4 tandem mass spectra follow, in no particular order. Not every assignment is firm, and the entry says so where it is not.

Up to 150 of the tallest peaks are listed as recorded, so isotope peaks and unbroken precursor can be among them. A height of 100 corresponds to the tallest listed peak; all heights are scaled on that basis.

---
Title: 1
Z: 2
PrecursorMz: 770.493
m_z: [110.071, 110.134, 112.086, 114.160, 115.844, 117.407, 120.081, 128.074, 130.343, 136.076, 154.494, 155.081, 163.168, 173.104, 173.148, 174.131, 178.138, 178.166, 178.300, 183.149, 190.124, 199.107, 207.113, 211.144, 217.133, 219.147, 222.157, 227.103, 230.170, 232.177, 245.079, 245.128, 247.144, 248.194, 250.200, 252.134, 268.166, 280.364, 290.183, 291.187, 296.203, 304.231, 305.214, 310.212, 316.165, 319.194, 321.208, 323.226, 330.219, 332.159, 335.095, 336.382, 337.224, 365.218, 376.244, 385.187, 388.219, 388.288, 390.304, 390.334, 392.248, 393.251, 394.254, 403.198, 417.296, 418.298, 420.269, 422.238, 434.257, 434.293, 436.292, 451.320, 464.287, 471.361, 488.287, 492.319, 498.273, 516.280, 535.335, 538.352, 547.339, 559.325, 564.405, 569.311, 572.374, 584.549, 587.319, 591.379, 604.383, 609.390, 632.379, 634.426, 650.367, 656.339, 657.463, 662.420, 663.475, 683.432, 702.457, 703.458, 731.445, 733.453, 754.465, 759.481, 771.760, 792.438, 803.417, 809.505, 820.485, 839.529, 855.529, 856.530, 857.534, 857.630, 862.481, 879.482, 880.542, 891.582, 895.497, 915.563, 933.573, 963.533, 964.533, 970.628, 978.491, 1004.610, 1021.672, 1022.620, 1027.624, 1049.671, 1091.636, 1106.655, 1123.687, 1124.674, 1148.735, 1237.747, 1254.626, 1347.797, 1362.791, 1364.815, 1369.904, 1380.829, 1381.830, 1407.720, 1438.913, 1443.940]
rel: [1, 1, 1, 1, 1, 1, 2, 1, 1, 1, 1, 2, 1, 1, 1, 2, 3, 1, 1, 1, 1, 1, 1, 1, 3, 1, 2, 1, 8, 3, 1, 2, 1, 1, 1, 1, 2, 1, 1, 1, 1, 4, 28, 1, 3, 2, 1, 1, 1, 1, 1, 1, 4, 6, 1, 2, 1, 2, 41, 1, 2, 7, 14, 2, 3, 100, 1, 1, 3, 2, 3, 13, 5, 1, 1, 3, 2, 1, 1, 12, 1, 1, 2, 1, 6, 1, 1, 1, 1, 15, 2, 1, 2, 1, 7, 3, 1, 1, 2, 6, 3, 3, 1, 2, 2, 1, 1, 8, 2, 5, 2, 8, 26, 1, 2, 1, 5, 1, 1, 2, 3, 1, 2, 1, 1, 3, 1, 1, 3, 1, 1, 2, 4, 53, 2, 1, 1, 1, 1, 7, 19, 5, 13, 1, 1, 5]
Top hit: unassigned
Measured neutral mass: 1538.971 Da

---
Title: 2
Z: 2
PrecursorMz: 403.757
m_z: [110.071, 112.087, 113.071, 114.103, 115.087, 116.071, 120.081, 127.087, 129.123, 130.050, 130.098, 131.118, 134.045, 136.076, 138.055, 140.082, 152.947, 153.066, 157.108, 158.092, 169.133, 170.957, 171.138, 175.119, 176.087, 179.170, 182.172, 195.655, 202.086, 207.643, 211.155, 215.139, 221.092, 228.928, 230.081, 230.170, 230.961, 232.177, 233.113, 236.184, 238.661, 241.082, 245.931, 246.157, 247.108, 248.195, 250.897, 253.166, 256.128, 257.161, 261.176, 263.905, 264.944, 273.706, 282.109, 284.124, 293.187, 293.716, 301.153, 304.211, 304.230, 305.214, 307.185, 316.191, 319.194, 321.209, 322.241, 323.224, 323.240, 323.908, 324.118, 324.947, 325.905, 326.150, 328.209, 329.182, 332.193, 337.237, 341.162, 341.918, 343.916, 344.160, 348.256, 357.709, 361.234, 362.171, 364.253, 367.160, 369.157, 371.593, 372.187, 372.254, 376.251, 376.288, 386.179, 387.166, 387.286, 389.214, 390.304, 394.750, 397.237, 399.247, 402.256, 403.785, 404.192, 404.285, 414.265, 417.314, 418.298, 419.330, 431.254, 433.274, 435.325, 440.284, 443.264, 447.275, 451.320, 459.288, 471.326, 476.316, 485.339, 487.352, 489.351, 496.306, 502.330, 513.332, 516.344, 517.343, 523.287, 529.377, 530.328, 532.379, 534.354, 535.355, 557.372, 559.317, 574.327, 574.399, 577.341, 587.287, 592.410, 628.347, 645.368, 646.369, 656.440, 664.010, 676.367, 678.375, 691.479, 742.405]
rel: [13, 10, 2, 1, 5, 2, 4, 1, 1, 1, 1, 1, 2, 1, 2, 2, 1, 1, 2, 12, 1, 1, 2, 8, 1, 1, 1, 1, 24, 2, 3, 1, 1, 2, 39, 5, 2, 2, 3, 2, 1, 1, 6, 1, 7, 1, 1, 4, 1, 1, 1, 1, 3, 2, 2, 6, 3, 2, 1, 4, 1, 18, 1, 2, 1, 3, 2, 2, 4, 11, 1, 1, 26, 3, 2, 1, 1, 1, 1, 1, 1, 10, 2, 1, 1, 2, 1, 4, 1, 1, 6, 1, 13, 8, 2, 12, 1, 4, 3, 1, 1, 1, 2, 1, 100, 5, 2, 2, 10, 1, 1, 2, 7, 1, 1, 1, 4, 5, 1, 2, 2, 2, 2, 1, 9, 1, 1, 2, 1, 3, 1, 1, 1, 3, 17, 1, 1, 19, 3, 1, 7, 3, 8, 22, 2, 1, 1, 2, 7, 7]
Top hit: none found
Measured neutral mass: 805.499 Da

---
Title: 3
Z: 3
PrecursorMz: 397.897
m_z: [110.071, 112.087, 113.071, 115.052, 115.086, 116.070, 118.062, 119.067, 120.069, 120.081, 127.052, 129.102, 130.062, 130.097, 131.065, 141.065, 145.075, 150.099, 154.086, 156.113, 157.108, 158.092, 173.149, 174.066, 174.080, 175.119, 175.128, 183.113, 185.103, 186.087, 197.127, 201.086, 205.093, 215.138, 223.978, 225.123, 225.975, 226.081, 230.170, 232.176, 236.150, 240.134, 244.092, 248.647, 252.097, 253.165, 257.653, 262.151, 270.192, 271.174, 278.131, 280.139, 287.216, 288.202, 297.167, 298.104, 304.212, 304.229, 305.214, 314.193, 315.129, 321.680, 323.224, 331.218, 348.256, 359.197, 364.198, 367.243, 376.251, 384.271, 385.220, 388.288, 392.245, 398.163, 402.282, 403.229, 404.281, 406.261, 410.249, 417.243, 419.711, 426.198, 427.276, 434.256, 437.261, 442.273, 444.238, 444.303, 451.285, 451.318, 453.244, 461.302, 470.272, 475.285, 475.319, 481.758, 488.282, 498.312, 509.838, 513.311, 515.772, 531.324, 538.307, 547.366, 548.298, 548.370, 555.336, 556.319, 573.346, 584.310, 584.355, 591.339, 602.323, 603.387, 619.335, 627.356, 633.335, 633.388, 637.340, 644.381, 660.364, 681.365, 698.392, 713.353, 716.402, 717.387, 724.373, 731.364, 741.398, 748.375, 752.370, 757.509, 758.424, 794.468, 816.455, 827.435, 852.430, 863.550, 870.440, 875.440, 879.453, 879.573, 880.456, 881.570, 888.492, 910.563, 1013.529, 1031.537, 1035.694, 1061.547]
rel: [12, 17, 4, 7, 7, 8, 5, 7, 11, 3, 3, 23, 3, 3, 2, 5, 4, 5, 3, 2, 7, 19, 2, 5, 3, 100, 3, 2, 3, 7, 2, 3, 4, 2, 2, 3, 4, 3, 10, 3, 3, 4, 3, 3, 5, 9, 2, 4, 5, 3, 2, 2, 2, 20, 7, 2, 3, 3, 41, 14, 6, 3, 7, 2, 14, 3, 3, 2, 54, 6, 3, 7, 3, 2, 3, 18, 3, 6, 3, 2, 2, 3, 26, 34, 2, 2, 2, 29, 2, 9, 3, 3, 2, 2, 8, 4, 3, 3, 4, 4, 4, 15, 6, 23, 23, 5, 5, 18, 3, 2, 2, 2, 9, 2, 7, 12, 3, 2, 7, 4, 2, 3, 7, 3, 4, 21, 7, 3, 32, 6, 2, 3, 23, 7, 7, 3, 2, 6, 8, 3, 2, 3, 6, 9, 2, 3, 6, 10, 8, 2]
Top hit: [TMTpro]-ENAELRR
Posterior probability: 0.85
Also possible: none close
Backbone bonds with an ion: 6 of 6
Protein match: Plasmalemma vesicle-associated protein (Plvap, Q91VC4)
Measured neutral mass: 1190.669 Da
Labelled peaks: imm. R-NH3 at 112.087 | y1-H2O at 157.108 | y1-NH3 at 158.092 | y1 at 175.119 | tag ion at 305.214 | y2-NH3 at 314.193 | NAE internal at 315.129 | y2 at 331.218 | a1 at 406.261 | y3-NH3 at 427.276 | b1 at 434.256 | y3 at 444.303 | AELR internal at 470.272 | b2 at 548.298 | y4-H2O at 555.336 | y4-NH3 at 556.319 | y4 at 573.346 | a3 at 591.339 | b3 at 619.335 | y5-NH3 at 627.356 | y5 at 644.381 | y6-NH3 at 741.398 | b4 at 748.375 | y6 at 758.424

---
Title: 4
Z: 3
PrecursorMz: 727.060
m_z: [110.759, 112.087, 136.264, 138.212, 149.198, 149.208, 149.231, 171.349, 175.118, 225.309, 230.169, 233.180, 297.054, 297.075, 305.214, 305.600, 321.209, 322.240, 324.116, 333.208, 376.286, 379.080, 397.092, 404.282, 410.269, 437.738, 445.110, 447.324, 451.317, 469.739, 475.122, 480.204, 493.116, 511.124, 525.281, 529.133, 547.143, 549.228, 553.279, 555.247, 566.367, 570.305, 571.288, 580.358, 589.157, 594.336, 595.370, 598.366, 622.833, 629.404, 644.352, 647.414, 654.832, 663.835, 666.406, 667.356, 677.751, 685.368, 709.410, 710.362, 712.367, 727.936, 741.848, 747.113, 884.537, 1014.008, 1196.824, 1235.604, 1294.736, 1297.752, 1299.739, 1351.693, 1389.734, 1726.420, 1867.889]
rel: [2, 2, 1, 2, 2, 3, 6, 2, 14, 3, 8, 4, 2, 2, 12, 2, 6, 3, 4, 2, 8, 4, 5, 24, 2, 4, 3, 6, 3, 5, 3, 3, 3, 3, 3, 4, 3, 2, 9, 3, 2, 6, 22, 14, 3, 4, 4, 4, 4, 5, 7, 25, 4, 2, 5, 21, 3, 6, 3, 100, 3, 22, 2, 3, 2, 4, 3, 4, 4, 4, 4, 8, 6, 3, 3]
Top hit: no confident match
Measured neutral mass: 2178.158 Da

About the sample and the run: The sample under study is from Mus musculus. Digestion of the proteins employed trypsin. Spectra were acquired on Orbitrap Fusion Lumos.